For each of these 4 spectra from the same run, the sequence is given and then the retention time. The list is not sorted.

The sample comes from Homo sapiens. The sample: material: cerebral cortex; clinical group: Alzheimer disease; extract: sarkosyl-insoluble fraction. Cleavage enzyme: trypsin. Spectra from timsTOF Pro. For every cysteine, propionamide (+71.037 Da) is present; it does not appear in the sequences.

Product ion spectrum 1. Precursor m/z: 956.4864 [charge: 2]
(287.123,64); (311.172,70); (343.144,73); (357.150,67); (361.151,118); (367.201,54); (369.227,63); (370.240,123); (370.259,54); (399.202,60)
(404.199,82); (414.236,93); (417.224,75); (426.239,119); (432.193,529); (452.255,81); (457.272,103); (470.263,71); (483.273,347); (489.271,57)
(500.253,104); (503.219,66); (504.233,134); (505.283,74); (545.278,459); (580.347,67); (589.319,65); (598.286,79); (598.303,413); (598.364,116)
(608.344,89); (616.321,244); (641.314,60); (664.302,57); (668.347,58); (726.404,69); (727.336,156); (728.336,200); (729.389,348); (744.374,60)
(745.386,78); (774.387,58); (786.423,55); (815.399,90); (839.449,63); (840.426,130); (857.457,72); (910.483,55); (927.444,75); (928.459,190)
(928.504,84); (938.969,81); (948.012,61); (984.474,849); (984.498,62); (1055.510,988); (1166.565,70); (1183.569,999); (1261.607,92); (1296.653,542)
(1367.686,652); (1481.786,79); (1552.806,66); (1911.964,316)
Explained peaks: y3 at 369.227 | y4 at 426.239 | y5 at 483.273 | y6 at 598.286 | y7 at 727.336 | y8 at 840.426 | y9 at 927.444 | y10 at 984.474 | y11 at 1055.510 | y12 at 1183.569 | y13 at 1296.653 | y14 at 1367.686 | b3 at 361.151 | b4 at 432.193 | b5 at 545.278 | b6 at 616.321 | b7 at 729.389 | b8 at 857.457 | b9 at 928.504 | y12-NH3 at 1166.565 | b3-H2O at 343.144 | b6-H2O at 598.303 | b8-H2O at 839.449 | b9-H2O at 910.483 | a4 at 404.199 | p at 1911.964 | int(TQAL) at 414.236
Peptide matches:
- MTQALALQAGSLEDGGPPR - confident
tR = 60.7 min

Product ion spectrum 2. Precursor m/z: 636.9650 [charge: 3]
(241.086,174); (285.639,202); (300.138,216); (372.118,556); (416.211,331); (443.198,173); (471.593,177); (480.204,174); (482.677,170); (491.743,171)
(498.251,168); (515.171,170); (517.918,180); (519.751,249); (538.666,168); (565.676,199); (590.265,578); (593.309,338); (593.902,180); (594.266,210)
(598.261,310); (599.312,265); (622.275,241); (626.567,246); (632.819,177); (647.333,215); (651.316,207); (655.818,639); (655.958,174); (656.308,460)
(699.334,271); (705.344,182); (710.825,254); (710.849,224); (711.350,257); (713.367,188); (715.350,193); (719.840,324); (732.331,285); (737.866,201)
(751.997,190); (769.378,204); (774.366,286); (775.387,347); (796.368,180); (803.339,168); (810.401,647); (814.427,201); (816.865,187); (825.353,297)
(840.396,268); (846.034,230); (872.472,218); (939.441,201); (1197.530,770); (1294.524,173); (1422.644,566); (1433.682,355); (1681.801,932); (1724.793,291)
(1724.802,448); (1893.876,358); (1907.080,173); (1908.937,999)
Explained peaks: y5 at 647.333 | y6 at 810.401 | y7 at 939.441 | y9 at 1197.530 | y10++ at 655.818 | y11++ at 719.840 | y12++ at 769.378 | b3 at 372.118 | y9-H2O++ at 590.265 | y11-H2O++ at 710.825
Peptide matches:
- [Gln->pyro-Glu]-QMEVQLEEEYEDKQK - confident
tR = 41.5 min

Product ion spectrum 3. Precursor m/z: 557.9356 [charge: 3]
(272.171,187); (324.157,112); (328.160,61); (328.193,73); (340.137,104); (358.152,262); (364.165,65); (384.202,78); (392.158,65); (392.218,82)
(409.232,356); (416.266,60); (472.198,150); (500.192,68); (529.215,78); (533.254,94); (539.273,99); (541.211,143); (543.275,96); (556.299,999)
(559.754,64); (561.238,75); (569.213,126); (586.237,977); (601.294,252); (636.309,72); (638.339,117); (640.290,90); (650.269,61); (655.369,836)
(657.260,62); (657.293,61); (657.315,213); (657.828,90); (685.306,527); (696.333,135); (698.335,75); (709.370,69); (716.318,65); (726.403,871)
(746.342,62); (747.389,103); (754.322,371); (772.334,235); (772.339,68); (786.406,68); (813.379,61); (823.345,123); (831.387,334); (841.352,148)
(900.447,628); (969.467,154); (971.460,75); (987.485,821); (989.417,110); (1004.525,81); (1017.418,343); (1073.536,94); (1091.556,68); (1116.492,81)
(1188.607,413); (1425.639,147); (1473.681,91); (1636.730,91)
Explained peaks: y2 at 272.171 | y3 at 409.232 | y4 at 556.299 | y5 at 655.369 | y5++ at 328.193 | y6 at 726.403 | y7 at 900.447 | y8 at 987.485 | y11++ at 657.828 | b3 at 358.152 | b4 at 472.198 | b5 at 586.237 | b6 at 685.306 | b7 at 772.339 | b9 at 1017.418 | b10 at 1116.492 | y4-NH3 at 539.273 | y5-NH3 at 638.339 | y6-NH3 at 709.370 | y8-H2O at 969.467 | b3-H2O at 340.137 | b5-NH3 at 569.213 | b7-H2O at 754.322 | a6 at 657.315 | int(NNV) at 328.160 | int(VFH) at 384.202 | int(YNN) at 392.158 | int(HYNN) at 529.215
Peptide matches:
- GHYNNVSCAVFHPR - confident
tR = 28.1 min

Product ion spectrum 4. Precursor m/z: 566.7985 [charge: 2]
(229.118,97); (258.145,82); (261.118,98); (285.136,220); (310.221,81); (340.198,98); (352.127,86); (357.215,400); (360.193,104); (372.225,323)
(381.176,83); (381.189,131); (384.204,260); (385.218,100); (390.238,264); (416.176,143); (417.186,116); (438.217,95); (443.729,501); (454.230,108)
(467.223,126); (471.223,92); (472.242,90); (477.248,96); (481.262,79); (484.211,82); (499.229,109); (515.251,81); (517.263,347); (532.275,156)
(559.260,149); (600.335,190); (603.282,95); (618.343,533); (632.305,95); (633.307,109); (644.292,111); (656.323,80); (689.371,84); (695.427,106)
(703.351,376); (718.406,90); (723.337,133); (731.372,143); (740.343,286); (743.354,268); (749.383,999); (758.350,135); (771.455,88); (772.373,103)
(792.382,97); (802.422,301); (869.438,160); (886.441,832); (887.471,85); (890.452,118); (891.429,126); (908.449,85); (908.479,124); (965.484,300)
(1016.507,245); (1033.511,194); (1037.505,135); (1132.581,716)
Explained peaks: y3 at 390.238 | y5 at 618.343 | y6 at 749.383 | y7 at 886.441 | y7++ at 443.729 | y8 at 1033.511 | y8++ at 517.263 | b3 at 384.204 | b4 at 515.251 | b6 at 743.354 | y3-H2O at 372.225 | y5-H2O at 600.335 | y6-H2O at 731.372 | p at 1132.581 | int(LDK) at 357.215 | int(FHM) at 416.176 | int(LDKD) at 472.242
Peptide matches:
- VFHMLDKDK - confident
tR = 19.2 min